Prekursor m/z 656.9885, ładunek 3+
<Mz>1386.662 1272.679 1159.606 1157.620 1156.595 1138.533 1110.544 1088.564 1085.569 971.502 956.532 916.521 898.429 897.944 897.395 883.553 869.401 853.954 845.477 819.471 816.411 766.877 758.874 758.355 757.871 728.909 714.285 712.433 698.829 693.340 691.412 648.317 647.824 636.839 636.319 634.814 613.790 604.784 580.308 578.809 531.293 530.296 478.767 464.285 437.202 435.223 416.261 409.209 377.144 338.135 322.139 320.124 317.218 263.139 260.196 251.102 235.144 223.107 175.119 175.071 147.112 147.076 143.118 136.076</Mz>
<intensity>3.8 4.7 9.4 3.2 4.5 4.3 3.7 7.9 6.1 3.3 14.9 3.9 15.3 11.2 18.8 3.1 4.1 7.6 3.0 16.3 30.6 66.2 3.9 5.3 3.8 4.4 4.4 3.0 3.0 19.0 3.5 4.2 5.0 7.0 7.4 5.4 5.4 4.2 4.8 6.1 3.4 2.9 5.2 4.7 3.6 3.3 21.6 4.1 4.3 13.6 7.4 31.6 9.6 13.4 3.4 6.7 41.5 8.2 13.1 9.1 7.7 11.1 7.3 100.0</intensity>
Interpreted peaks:
* 147.112 = y1
* 260.196 = y2
* 317.218 = y3
* 464.285 = y4
* 691.412 = y6
* 819.471 = y8
* 956.532 = y9
* 478.767 = y9 2+
* 1085.569 = y10
* 1156.595 = y11
* 578.809 = y11 2+
* 636.319 = y12 2+
* 693.340 = y13 2+
* 766.877 = y14 2+
* 816.411 = y15 2+
* 897.944 = y16 2+
* 175.071 = b2
* 338.135 = b3
* 437.202 = b4
* 757.871 = y14-H2O 2+
* 758.355 = y14-NH3 2+
* 320.124 = b3-H2O
* 147.076 = a2
* 409.209 = a4
* 223.107 = internal-SY-CO
* 235.144 = internal-YV-CO
* 251.102 = internal-SY
* 263.139 = internal-YV
* 377.144 = internal-FND
* 136.076 = imm(Y)
Best candidate: SSYVFNDAEHGANLFGLK (prob. 99%)
Precursor mass error: +3.0 ppm
Backbone bonds with an ion: 14 of 17
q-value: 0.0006
Order taken from the database: G11-A12, N13-L14

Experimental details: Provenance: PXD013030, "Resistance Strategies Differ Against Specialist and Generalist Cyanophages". Sample conditions: organism: Synechococcus; treatment: uninfected. The protease here was trypsin. Run on Q Exactive, fragmented with HCD.